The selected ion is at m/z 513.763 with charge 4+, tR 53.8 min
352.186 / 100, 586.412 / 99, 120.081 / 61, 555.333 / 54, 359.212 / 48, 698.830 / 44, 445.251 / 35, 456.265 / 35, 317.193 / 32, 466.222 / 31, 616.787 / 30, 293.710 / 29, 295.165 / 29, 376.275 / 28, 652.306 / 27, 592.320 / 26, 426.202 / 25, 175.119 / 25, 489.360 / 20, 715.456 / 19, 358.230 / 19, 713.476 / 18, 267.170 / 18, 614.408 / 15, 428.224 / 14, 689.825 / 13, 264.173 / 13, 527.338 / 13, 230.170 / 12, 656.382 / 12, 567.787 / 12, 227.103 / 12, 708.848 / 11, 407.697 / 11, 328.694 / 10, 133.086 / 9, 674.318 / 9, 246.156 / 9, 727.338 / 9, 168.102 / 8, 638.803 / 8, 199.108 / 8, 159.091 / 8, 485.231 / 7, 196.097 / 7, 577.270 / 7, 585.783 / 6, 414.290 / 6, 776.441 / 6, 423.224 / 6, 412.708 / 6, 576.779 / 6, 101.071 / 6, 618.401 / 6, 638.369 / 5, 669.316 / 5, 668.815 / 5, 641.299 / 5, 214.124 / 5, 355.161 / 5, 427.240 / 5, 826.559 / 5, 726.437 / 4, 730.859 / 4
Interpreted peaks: 175.119 = y1 +R, 246.156 = y2 +A, 317.193 = y3 +A, 445.251 = y4 +Q, 592.320 = y5 +F, 776.441 = y7 +AL, 585.783 = y10²⁺ +QLD[+37.9469], 698.830 = y12²⁺ +PE, 359.212 = b1 +[+229.1629]-E, 456.265 = b2 +P, 555.333 = b3 +V, 656.382 = b4 +T, 427.240 = y4-H2O, 428.224 = y4-NH3, 576.779 = y10-H2O²⁺, 577.270 = y10-NH3²⁺, 641.299 = y11-H2O²⁺, 689.825 = y12-H2O²⁺, 638.369 = b4-H2O, 527.338 = a3, 355.161 = int PEQ, 101.071 = immonium Q, 120.081 = immonium F, 230.170 = tag ion
Possible identities: {"[+229.1629]-EPVTPEQLDALFQAAR with a calcium ion in place of two protons (+37.947 Da); the site is not settled": "90%"}
Protein match: Nitroreductase domain-containing protein (DQK91_16410, A0A6P1ZDI9) | Protein positions: 24-39 | Neutral mass: 2051.023 Da

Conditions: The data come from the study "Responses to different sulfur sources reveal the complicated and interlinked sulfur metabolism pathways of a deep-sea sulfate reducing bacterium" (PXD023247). Taxon: Oceanidesulfovibrio marinus. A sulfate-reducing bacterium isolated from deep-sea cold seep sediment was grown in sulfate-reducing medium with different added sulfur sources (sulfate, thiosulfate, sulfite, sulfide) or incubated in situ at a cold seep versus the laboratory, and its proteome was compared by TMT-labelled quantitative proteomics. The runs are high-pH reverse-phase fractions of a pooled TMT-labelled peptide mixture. Protein cleavage by trypsin. Spectra were recorded on Q Exactive Plus using HCD fragmentation.